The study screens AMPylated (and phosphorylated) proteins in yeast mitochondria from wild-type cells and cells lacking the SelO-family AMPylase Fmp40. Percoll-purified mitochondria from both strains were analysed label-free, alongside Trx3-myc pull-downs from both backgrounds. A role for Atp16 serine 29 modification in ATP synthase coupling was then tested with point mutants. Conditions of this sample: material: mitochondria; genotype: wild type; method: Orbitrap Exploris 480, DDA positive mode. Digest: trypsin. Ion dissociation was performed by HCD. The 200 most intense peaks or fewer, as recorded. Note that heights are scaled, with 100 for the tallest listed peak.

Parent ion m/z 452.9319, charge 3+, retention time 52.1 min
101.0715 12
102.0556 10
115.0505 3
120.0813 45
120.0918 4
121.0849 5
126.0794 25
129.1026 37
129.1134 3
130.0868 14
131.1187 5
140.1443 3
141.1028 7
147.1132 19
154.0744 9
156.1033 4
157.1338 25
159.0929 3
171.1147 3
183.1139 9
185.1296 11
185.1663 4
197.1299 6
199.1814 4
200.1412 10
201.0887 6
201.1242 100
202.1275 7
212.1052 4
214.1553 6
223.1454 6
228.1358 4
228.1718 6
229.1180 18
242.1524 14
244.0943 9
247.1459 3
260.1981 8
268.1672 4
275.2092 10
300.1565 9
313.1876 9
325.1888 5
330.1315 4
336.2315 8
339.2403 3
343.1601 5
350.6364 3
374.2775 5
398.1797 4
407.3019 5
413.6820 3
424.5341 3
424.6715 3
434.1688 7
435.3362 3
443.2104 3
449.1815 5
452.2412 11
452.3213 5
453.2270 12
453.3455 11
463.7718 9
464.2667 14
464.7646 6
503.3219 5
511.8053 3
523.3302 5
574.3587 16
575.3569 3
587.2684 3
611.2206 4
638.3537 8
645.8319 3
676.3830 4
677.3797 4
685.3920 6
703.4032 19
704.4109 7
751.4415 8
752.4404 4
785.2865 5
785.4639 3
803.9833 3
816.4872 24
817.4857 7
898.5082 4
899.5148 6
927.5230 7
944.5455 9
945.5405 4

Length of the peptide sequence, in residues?
Its length is 12 residues.

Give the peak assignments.
147.1132 [y1 +K], 275.2092 [y2 +K], 374.2775 [y3 +V], 503.3219 [y4 +E], 574.3587 [y5 +A], 703.4032 [y6 +E], 816.4872 [y7 +I], 944.5455 [y8 +Q], 229.1180 [b2 +DL], 300.1565 [b3 +A], 129.1026 [y1-H2O], 130.0868 [y1-NH3], 685.3920 [y6-H2O], 927.5230 [y8-NH3], 463.7718 [y8-H2O++], 464.2667 [y8-NH3++], 201.1242 [a2], 313.1876 [internal ALQ], 330.1315 [internal EAE], 101.0715 [imm(Q)], 102.0556 [imm(E)], 202.1275 [a2 iso1], 464.7646 [y8-NH3++ iso1], 575.3569 [y5 iso1], 704.4109 [y6 iso1], 817.4857 [y7 iso1], 945.5405 [y8 iso1]

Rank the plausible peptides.
DLALQIEAEVKK
Reliability: 0.99

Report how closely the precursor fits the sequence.
Computed m/z 452.9293, giving +5.8 ppm error.

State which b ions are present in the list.
b2 and b3.

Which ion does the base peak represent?
That's a2 at m/z 201.1242, in other words the first 2 residues (DL), charge 1+, minus CO.

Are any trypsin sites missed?
The peptide has 1, after K11.